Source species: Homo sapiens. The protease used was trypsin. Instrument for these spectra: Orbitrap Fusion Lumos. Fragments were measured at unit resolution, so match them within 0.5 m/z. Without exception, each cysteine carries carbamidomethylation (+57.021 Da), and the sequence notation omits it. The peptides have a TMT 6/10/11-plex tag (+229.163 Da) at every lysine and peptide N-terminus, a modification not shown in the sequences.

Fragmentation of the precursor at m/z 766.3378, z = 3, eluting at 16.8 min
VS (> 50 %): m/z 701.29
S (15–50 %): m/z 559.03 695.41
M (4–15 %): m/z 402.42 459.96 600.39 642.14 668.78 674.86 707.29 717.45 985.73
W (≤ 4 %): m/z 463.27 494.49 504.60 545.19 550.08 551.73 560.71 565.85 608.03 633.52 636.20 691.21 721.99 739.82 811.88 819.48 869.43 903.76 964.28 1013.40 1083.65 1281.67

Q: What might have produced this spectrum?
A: TKDDS(ph)EPS(ph)GEETVER
ID confidence: good, 95%

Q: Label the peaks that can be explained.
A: 819.48 [y7], 1083.65 [y9], 402.42 [b3²⁺], 459.96 [b4²⁺], 494.49 [b5-H3PO4²⁺], 559.03 [b6-H3PO4²⁺], 691.21 [b8-H3PO4²⁺]